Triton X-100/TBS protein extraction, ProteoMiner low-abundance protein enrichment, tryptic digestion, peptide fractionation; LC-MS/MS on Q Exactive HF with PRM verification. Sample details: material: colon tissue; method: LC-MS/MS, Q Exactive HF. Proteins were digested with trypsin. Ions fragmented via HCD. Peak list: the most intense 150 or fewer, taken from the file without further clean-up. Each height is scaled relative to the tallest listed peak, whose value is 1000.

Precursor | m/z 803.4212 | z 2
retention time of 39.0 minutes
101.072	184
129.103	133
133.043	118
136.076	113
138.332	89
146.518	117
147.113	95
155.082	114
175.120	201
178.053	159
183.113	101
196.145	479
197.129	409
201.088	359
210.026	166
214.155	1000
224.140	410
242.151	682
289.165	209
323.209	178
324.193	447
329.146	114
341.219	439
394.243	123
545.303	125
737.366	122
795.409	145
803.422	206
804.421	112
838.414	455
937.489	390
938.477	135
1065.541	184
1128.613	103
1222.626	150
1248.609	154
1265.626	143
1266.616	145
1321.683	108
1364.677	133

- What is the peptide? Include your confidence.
  QLVAEQVTYQR(cit)NR [highly likely] / QLVAEQVTYQ(deam)RNR [less likely]

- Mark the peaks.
  a1 101.072; imm Y 136.076; y1 175.120; internal-AE 201.088; a2 214.155; b2-H2O 224.140; b2 242.151; y2 289.165; b3-H2O 323.209; b3-NH3 324.193; internal-AEQ 329.146; b3 341.219; b4-H2O 394.243; y5 737.366; precursor 2+ 803.422; y6 838.414; y7 937.489; y8 1065.541; y10-NH3 1248.609; y10 1265.626; y11 1364.677

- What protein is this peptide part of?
  DNA replication licensing factor MCM2 (MCM2, P49736), residues 838 to 850.

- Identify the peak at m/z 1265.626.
  Ion: y10. m/z: 1265.626. Corresponds to the last 10 residues (AEQVTYQRNR), charge 1+.

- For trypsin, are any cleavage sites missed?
  No missed sites.